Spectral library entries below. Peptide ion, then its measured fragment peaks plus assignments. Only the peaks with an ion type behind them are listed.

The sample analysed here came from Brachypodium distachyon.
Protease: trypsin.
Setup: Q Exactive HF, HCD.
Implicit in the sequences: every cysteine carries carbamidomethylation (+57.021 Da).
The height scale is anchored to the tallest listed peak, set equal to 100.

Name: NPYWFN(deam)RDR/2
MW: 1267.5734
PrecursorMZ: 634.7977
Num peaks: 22
112.087 8 imm. R-NH3
120.081 19 imm. F
136.076 40 imm. Y
158.092 8 y1-NH3
159.092 10 imm. W
175.119 100 y1
184.108 10 a2
195.076 7 b2-NH3
212.103 11 b2
272.134 7 y2-H2O
290.145 7 y2
357.154 10 b3-H2O
358.139 12 b3-NH3
375.166 16 b3
428.238 14 y3-H2O
446.244 9 y3
529.247 12 y7++
577.770 10 y8++
625.788 9 prec-H2O++
626.279 29 prec-NH3++
877.400 17 y6-NH3
1094.469 19 b8
Reliability: strong, 95%

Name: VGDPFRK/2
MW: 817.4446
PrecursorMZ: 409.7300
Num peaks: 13
112.087 7 imm. R-NH3
120.081 21 imm. F
129.102 82 a2
130.086 25 y1-NH3
147.113 41 y1
157.097 22 b2
272.125 15 b3
274.171 19 y4++
401.230 6 internal-PFR
450.280 8 y3
547.336 100 y4
662.361 8 y5
719.383 37 y6
Reliability: very strong, 98%